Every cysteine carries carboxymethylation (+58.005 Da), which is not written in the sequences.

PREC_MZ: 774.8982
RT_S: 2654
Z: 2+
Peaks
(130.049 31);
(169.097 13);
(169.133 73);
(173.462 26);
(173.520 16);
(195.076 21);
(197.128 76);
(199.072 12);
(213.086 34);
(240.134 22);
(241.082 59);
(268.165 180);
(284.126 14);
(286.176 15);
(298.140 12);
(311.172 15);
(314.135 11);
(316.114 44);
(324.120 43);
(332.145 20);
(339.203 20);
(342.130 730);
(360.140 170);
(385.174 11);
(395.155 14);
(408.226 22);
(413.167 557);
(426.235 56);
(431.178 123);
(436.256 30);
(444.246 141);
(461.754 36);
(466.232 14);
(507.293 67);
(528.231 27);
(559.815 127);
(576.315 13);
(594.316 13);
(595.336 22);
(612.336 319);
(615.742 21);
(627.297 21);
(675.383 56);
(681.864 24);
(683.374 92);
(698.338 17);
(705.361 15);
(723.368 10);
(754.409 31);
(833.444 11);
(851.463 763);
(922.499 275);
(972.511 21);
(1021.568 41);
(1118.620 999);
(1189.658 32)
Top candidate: (+42.01)-SETAPVAPAAPAPAEK (very high, 99%)
PTMs: acetylation on the N-terminus; Elemental formula: C68H109N17O24; Monoisotopic mass: 1547.7831 Da; Precursor error: -0.8 ppm; Intensity explained: 92%; Backbone bonds with an ion: 10 of 15; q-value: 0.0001
Ions assigned:
444.246	y4
612.336	y6 +PA
683.374	y7 +A
754.409	y8 +A
851.463	y9 +P
426.235	y9(2+)
922.499	y10 +A
461.754	y10(2+)
1021.568	y11 +V
1118.620	y12 +P
559.815	y12(2+)
1189.658	y13 +A
595.336	y13(2+)
130.049	b1 +(+42.01)-S
360.140	b3 +ET
431.178	b4 +A
528.231	b5 +P
627.297	b6 +V
698.338	b7 +A
241.082	b2-H2O
342.130	b3-H2O
413.167	b4-H2O
332.145	a3
169.097	internal AP
169.133	internal PV-CO
197.128	internal PV
240.134	internal APA
268.165	internal APV
298.140	internal PAE
311.172	internal APAA
339.203	internal APVA
408.226	internal PAAPA
436.256	internal PVAPA
466.232	internal PAPAE
507.293	internal PVAPAA

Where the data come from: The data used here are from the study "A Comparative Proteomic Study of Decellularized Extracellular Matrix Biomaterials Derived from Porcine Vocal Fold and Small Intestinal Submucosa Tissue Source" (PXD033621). Sampled organism(s): Sus scrofa. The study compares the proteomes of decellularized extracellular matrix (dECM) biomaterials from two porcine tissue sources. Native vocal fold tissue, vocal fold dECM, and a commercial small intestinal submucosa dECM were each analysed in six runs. Conditions of this sample: material: small intestinal submucosa; treatment: decellularized (commercial). The proteins had been digested by trypsin. Measurements were performed with Orbitrap Fusion as the instrument.